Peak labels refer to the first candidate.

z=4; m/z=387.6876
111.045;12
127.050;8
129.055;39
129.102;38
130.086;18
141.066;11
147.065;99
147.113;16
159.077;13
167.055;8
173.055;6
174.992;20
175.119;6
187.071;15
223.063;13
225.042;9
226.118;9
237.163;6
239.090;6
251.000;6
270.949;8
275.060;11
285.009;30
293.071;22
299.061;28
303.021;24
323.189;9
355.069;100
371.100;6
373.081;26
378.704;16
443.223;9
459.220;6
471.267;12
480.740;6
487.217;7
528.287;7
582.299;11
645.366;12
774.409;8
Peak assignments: 147.113 is y1 +K, 237.163 is y4++ +RGI, 645.366 is y6 +GD, 323.189 is y6++, 774.409 is y7 +Q[Deamidated], 480.740 is y9++ +GE, 173.055 is b2 +GD, 487.217 is b5 +KGE, 129.102 is y1-H2O, 130.086 is y1-NH3, 378.704 is y7-H2O++, 443.223 is y8-H2O++, 459.220 is a5
Peptide call: GDKGETGEQ[Deamidated]GDRGIK (secure)
Chemical formula: C61H102N20O27
Monoisotopic mass: 1546.7223 Da
Matched intensity: 22%
Protein: Collagen alpha-1(I) chain (COL1A1, P02452)
Location: 1094-1108
Neutral mass: 1546.721 Da
Stretches of unproven order: G1-D2, K3-E5, G7-E8, G10-D11, R12-I14

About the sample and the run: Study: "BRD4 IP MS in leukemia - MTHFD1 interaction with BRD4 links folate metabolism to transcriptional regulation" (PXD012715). Taxonomy: Homo sapiens. The study searched for physical interactors of the chromatin reader BRD4 in human leukemia cells. BRD4 was immunopurified from nuclear extracts of several leukemia cell lines and compared with IgG control pull-downs by LC-MS/MS, which identified the folate enzyme MTHFD1 as a BRD4 interactor. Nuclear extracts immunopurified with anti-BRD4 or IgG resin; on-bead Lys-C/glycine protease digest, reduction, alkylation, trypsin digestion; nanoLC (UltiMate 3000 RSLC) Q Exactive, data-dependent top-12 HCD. The enzyme used for digestion was trypsin. Spectra were recorded on Q Exactive using HCD fragmentation.